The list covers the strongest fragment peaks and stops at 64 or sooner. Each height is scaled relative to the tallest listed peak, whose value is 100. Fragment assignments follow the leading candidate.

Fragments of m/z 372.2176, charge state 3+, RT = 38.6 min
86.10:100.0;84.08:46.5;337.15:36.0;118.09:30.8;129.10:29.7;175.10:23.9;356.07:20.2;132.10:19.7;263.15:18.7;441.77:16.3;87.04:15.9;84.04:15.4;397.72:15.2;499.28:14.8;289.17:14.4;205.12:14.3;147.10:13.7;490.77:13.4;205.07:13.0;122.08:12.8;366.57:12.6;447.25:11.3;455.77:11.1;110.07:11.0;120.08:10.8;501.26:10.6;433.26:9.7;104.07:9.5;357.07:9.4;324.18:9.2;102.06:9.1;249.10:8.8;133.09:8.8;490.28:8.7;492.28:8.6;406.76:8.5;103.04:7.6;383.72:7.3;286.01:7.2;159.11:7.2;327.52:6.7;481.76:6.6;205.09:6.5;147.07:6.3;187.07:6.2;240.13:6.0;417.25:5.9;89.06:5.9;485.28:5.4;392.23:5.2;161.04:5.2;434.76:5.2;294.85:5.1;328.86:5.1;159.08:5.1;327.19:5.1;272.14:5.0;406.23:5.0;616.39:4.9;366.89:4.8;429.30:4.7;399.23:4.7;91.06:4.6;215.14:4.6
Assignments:
* 118.09 = y1 +V
* 205.12 = y2 +S
* 406.23 = b6(2+)
* 455.77 = b7(2+) +V
* 499.28 = b8(2+) +S
* 240.13 = b2-18
* 490.28 = b4-18
* 324.18 = b5-17(2+)
* 397.72 = b6-17(2+)
* 447.25 = b7-17(2+)
* 490.77 = b8-17(2+)
* 84.04 = imm(E-18)
* 84.08 = imm(K-17)
* 86.10 = imm(L/I)
* 102.06 = imm(E)
* 110.07 = imm(H)
* 120.08 = imm(F)
Likeliest peptide: KELHRFVSV (probable)
Chemical formula: C51H83N15O13; Share of listed intensity explained: 41%; Protein's organism: Homo sapiens; Neutral mass: 1113.631 Da; Order not fixed by the main ion series: K1-F6

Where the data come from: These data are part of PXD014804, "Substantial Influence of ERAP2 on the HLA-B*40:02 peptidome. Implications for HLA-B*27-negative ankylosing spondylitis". Derived from Homo sapiens. Sample conditions: strain: HMy2.C1R transfected with HLA-B*40:02; material: B lymphoblastoid cells; extract: HLA class I-bound peptides (W6/32 immunoaffinity, acid elution). No protease digestion was performed before the peptides were measured. The measurements used Q Exactive as the mass spectrometer and HCD for fragmentation.